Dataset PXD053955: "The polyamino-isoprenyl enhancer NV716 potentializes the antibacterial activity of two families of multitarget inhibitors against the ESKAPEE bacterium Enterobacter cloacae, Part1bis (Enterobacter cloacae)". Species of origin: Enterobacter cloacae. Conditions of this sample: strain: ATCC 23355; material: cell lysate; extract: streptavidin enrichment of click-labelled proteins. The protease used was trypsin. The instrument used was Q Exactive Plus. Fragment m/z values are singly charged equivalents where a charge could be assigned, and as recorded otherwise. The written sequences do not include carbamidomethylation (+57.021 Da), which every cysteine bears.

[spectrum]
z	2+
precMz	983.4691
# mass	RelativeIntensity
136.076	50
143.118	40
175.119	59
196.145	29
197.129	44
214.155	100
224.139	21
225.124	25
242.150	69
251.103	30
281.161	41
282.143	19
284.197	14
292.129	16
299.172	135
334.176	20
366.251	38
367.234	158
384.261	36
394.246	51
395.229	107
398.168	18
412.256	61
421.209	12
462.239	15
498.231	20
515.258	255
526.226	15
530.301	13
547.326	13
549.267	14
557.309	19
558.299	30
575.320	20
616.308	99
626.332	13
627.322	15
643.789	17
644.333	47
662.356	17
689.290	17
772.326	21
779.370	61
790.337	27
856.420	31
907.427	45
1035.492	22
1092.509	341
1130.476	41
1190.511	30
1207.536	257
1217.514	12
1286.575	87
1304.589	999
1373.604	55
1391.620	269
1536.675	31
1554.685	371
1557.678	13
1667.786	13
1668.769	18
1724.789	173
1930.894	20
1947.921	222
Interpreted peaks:
y11 1304.589
y13 1554.685
y9 1092.509
y12 1391.620
y10 1207.536
y4 515.258
y15 1724.789
b3 299.172
b4-NH3 395.229
a2 214.155
y5 616.308
y11-H2O 1286.575
b2 242.150
y6 779.370
b4 412.256
y1 175.119
y12-H2O 1373.604
b4-H2O 394.246
immonium Y 136.076
y7 907.427
b3-H2O 281.161
a4 384.261
b8-H2O 856.420
y13-H2O 1536.675
int YS 251.103
b5-NH3 558.299
y10-NH3 1190.511
b2-NH3 225.124
y8 1035.492
b2-H2O 224.139
int GIY 334.176
b5 575.320
y4-NH3 498.231
b3-NH3 282.143
b5-H2O 557.309
int PN[+0.9840]GQ 398.168
y11-H2O 2+ 643.789
b6 662.356
int PN[+0.9840]GQQY 689.290
int QY 292.129
int PN[+0.9840]GQQ 526.226
int IGI 284.197
a5 547.326
int GIYS 421.209
Candidate sequences:
  QIGIYSPN[+0.9840]GQQYTPQDR 0.99
Elemental formula: C85H128N24O30
Theoretical neutral mass: 1964.9228 Da
Share of listed intensity explained: 84%
Backbone bonds with an ion: 13 of 16